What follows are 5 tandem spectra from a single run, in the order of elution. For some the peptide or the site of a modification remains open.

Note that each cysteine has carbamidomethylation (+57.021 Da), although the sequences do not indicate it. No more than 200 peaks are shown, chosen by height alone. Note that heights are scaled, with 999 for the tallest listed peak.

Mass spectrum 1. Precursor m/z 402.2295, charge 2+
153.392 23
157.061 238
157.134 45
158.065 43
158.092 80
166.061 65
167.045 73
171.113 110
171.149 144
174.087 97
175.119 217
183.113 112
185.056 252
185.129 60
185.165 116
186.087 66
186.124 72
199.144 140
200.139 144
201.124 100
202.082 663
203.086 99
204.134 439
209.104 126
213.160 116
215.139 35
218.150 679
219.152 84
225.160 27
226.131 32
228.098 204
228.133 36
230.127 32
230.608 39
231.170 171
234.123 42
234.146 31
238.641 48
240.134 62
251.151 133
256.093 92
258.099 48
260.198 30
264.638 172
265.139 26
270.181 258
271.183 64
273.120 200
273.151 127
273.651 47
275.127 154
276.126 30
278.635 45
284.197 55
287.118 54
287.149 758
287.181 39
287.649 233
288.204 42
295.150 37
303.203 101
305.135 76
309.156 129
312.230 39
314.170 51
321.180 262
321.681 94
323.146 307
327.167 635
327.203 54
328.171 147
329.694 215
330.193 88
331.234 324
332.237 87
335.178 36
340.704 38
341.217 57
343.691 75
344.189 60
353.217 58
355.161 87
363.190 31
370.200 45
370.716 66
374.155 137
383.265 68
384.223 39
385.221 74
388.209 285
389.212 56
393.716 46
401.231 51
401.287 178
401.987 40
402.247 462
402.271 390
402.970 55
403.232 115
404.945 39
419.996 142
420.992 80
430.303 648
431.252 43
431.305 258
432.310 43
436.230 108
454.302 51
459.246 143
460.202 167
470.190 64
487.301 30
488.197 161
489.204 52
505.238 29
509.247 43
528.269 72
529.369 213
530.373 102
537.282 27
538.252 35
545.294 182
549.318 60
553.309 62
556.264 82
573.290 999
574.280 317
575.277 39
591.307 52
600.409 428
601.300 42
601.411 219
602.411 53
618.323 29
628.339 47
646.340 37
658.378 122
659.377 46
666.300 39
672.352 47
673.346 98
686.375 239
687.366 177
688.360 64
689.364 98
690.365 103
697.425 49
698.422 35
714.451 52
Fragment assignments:
y2-H2O 213.16
b4^2 230.13
y2 231.17
b2 251.15
b5-NH3^2 278.64
b5^2 287.15
b5^2 13C 287.65
int. HAN 323.15
y3-H2O 327.20
b6-NH3^2 335.18
b6^2 343.69
b3-H2O 370.20
b3 388.21
b3 13C 389.21
p-NH3^2 393.72
a4 431.25
int. HANL 436.23
b4 459.25
int. HHAN 460.20
a5 545.29
y5 553.31
b5-NH3 556.26
b5 573.29
a6 658.38
a6 13C 659.38
y6-NH3 673.35
b6 686.38
y6 690.37
Candidates: {"IHHANLV": "secure"}
Monoisotopic mass: 802.4450 Da
Mass error: -0.7 ppm
Share of listed intensity explained: 25%

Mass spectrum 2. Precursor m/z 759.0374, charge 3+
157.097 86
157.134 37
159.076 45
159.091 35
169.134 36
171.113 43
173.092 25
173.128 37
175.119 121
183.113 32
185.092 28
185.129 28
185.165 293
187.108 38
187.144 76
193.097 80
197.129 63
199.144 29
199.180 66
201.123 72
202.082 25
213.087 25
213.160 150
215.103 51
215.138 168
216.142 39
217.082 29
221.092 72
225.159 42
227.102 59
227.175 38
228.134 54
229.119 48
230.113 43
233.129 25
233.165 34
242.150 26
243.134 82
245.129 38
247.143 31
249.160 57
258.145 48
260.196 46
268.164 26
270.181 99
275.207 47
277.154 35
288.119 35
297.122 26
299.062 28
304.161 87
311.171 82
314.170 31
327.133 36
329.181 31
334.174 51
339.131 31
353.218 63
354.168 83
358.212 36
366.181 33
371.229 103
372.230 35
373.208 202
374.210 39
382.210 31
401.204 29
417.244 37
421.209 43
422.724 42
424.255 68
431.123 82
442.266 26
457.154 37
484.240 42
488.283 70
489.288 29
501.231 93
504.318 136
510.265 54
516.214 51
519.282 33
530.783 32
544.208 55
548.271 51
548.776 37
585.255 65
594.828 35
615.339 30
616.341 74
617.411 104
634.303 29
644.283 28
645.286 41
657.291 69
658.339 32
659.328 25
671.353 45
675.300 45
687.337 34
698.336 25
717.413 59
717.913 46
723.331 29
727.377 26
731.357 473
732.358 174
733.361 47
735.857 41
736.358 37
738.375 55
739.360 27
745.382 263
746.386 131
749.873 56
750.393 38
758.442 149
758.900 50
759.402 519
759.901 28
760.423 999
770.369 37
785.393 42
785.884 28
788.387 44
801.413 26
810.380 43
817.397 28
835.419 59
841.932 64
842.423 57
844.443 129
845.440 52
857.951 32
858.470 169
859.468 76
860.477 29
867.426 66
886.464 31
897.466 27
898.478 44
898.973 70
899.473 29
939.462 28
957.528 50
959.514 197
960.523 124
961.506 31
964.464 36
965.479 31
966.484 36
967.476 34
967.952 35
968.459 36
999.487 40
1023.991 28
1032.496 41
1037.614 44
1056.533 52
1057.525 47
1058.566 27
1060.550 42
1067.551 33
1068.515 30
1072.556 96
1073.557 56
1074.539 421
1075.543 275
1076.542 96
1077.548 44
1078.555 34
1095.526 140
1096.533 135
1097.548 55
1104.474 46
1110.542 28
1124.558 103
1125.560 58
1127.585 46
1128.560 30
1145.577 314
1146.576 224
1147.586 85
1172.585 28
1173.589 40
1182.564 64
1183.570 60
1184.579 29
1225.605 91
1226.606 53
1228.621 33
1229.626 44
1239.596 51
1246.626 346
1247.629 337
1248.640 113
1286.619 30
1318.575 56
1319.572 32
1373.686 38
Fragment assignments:
y3-NH3^2 187.11
a2 217.08
y2 275.21
y6^2 366.18
y3-NH3 373.21
y3-NH3 13C 374.21
y7^2 422.72
b4-H2O 431.12
y4 519.28
b5-H2O 544.21
y5 634.30
b6-H2O 657.29
b6 675.30
y12^2 687.34
y6 731.36
y6 13C 732.36
y6 13C2 733.36
y13-NH3^2 735.86
y13-NH3^2 13C 736.36
b7-H2O 770.37
b7 788.39
y7 844.44
y7 13C 845.44
y8 957.53
y9 1072.56
y9 13C 1073.56
b10 1104.47
b12 1318.58
b12 13C 1319.57
y12 1373.69
Candidates: {"EN[+0.9840]GM[+15.9949]IIINSDVDIIPDEDKK": "probable"}
Monoisotopic mass: 2274.0937 Da
Mass error: -1.5 ppm
Share of listed intensity explained: 15%

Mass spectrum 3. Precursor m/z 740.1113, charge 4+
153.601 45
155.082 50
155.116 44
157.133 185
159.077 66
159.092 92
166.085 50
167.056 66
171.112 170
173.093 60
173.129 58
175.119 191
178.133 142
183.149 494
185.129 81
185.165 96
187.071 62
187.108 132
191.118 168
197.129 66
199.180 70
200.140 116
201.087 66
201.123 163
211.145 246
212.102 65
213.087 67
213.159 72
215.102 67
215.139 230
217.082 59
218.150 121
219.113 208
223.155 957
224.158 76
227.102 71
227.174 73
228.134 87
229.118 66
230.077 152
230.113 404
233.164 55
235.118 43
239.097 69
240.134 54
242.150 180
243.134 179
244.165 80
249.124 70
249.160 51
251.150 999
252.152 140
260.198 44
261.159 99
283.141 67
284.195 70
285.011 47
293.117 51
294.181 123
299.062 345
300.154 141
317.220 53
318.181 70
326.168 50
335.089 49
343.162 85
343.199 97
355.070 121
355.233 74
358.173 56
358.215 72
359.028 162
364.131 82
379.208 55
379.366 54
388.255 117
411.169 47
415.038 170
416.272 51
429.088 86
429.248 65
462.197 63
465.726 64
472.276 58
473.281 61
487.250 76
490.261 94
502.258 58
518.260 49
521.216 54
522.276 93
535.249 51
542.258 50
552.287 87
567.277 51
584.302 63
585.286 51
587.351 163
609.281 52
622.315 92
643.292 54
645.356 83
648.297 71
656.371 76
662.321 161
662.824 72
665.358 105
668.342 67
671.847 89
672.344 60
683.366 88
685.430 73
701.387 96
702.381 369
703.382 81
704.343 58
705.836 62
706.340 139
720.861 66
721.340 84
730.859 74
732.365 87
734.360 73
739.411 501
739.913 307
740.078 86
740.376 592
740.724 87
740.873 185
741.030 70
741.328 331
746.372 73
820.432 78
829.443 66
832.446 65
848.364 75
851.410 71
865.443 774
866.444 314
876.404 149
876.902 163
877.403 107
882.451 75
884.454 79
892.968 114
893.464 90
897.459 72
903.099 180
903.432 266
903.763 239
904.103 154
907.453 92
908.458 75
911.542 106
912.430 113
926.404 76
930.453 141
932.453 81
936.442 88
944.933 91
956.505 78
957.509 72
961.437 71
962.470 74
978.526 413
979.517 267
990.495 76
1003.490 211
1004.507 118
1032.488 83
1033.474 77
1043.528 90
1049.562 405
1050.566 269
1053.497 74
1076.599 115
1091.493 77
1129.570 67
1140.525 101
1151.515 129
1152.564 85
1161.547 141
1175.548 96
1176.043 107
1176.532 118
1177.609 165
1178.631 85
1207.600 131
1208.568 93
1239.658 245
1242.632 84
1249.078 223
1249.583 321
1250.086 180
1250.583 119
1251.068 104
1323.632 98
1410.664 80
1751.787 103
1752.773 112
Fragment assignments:
a2 223.16
a2 13C 224.16
b2 251.15
b2 13C 252.15
y2 294.18
int. FAV 318.18
y8^3 358.17
int. PIF 358.22
int. PIFA 429.25
y9^2 585.29
y11^2 662.32
y11^2 13C 662.82
y12^2 705.84
y6 820.43
y15^2 876.40
y15^2 13C 876.90
y15^2 13C2 877.40
y23^3 903.10
y23^3 13C 903.43
y23^3 13C2 903.76
y23^3 13C3 904.10
y16^2 944.93
b18-NH3^2 1003.49
y20^2 1175.55
y20^2 13C 1176.04
y10-H2O 1208.57
y21^2 1249.08
y21^2 13C 1249.58
y21^2 13C2 1250.09
y21^2 13C3 1250.58
y11 1323.63
y12 1410.66
y15 1751.79
Candidates: {"HLPIFAVQYHPEN[+0.9840]SPGPHDSYYLFK": "uncertain"}

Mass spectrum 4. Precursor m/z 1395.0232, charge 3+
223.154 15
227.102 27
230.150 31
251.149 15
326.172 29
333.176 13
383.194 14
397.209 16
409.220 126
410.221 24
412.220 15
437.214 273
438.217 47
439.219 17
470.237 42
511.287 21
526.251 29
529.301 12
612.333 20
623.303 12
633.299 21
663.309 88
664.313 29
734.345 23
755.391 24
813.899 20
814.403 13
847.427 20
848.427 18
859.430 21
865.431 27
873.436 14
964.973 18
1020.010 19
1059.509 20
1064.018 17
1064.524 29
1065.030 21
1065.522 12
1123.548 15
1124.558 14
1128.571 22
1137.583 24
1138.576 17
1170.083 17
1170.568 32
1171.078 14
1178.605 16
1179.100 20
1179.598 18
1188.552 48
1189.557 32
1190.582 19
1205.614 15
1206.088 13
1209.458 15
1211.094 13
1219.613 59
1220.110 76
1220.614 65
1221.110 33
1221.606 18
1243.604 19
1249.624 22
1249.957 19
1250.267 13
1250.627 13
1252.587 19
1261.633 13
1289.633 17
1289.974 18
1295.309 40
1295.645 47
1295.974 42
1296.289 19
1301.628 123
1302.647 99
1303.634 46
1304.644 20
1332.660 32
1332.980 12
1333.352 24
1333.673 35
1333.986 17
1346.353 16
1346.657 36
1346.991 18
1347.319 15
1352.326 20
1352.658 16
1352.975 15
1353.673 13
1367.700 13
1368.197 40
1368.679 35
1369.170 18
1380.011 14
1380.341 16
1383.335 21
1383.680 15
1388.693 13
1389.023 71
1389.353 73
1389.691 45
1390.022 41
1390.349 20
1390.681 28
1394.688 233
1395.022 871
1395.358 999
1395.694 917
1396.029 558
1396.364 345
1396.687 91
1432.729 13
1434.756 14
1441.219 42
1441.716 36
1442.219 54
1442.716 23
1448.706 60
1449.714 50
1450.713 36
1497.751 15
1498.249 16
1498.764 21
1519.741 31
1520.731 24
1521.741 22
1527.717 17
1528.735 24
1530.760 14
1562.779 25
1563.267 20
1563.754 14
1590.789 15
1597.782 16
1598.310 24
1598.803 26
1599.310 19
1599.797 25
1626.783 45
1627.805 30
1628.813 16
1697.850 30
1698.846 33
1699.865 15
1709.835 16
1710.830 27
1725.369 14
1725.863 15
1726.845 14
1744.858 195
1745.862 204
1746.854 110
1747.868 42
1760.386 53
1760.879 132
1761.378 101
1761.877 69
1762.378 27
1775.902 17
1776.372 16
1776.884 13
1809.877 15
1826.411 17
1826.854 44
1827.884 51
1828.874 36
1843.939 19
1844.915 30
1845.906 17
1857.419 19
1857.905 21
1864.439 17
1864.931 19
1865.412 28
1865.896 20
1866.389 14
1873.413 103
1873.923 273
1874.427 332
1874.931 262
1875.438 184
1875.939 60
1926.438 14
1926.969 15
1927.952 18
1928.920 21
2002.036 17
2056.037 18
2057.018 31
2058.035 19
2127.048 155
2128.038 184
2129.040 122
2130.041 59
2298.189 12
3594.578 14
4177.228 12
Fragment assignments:
int. LH-CO 223.15
int. PE 227.10
int. TK 230.15
int. LH 251.15
int. EPV 326.17
y3 333.18
int. PGEV 383.19
int. PVEA 397.21
a4 409.22
a4 13C 410.22
int. KPGE 412.22
b4 437.21
b4 13C 438.22
b4 13C2 439.22
y4 470.24
int. PVEAE 526.25
int. PEPVEA 623.30
y5 633.30
b6 663.31
b6 13C 664.31
y6 734.35
b15^2 813.90
b15^2 13C 814.40
y7 847.43
y7 13C 848.43
b8 859.43
b19-NH3^2 1020.01
b10 1059.51
y20^2 1064.02
y20^2 13C 1064.52
y20^2 13C2 1065.03
y9 1123.55
y9 13C 1124.56
b22^2 1170.08
y22^2 1178.61
y22^2 13C 1179.10
y22^2 13C2 1179.60
b11 1188.55
b11 13C 1189.56
b23-NH3^2 1211.09
b23^2 1219.61
b23^2 13C 1220.11
b23^2 13C2 1220.61
b23^2 13C3 1221.11
y10 1252.59
b12 1301.63
y37^3 1332.66
b27^2 1367.70
b27^2 13C 1368.20
p-H2O^3 1388.69
p-NH3^3 1389.02
p-NH3^3 13C 1389.35
p-NH3^3 13C2 1389.69
p-NH3^3 13C3 1390.02
p^3 1394.69
p^3 13C 1395.02
p^3 13C2 1395.36
p^3 13C3 1395.69
y27-NH3^2 1432.73
y27^2 1441.22
y27^2 13C 1441.72
y27^2 13C2 1442.22
y27^2 13C3 1442.72
y12 1448.71
y12 13C 1449.71
y12 13C2 1450.71
y28^2 1497.75
y28^2 13C 1498.25
y28^2 13C2 1498.76
y13 1519.74
y13 13C 1520.73
y13 13C2 1521.74
b14 1527.72
y14 1590.79
y30^2 1597.78
a15 1598.80
a15 13C 1599.80
b15 1626.78
b16 1697.85
b16 13C 1698.85
y16-H2O 1726.85
y16 1744.86
y16 13C 1745.86
y16 13C2 1746.85
y16 13C3 1747.87
y33^2 1760.39
y33^2 13C 1760.88
y33^2 13C2 1761.38
y33^2 13C3 1761.88
b17 1826.85
y17 1843.94
y35-H2O^2 1864.44
y35-H2O^2 13C 1864.93
y35^2 1873.41
y35^2 13C 1873.92
y35^2 13C2 1874.43
y35^2 13C3 1874.93
b19 2056.04
y20 2127.05
y20 13C 2128.04
y20 13C2 2129.04
y20 13C3 2130.04
Candidates: {"GELHPEPVEAELPEVAETKPGEVPGAAPVEFELTYHGEK with an M+1 precursor": "secure"}
Monoisotopic mass: 4181.0481 Da
Share of listed intensity explained: 72%

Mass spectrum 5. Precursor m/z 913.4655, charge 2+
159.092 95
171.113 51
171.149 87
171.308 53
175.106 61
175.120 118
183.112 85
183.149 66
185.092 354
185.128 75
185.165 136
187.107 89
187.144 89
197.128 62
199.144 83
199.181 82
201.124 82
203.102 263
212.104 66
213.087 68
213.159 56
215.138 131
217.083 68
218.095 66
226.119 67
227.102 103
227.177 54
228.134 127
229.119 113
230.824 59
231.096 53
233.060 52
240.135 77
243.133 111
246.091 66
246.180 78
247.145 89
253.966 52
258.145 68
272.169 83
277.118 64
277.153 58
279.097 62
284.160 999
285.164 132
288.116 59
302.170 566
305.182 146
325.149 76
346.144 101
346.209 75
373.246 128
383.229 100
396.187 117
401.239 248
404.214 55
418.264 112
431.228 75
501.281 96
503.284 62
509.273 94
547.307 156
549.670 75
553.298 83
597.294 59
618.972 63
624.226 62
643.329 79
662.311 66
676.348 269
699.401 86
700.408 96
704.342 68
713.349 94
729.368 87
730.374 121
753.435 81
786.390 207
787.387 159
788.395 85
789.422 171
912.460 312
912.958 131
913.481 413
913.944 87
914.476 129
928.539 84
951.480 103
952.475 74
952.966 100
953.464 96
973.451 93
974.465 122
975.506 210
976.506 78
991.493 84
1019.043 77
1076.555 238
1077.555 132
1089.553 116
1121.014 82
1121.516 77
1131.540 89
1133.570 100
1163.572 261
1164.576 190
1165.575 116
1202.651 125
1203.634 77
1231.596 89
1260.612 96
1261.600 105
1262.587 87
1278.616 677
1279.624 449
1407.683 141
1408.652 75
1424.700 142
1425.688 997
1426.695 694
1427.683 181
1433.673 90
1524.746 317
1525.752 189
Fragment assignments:
imm W 159.09
int. LG 171.11
int. VV-CO 171.15
a2 175.11
int. TV-H2O 183.11
b2-H2O 185.09
int. VV 199.14
int. TV 201.12
b2 203.10
int. LE-CO 215.14
int. LE 243.13
int. VF 247.15
b3-H2O 284.16
b3-H2O 13C 285.16
b3 302.17
y3 305.18
int. VVF 346.21
a4 373.25
b4-H2O 383.23
b4 401.24
y4 418.26
y5 547.31
y6 676.35
y12-H2O^2 704.34
y12^2 713.35
y7 789.42
y8 975.51
y8 13C 976.51
y9 1076.56
y9 13C 1077.56
y10 1163.57
y10 13C 1164.58
y10 13C2 1165.58
y11-H2O 1260.61
b11-H2O 1261.60
b11-NH3 1262.59
y11 1278.62
y11 13C 1279.62
y12-H2O 1407.68
b12 1408.65
y12 1425.69
y12 13C 1426.70
y13 1524.75
y13 13C 1525.75
Candidates: {"TTVVFN[+0.9840]STWLEELGTK": "secure"}
Monoisotopic mass: 1824.9145 Da
Mass error: +1.0 ppm
Share of listed intensity explained: 57%

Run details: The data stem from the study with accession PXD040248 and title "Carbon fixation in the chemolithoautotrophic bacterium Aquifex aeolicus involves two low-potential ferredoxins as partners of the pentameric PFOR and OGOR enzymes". The sample under study is from Aquifex aeolicus. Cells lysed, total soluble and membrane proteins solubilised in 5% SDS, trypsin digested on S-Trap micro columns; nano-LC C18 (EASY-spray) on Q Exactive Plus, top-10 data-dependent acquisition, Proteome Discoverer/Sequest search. Sample details: strain: VF5; material: cells; medium: SME mineral medium with thiosulfate under H2/CO2; time: late exponential phase; extract: total protein extract (5% SDS), S-Trap digestion. Peptides were produced with trypsin as the protease. Fragmentation | HCD.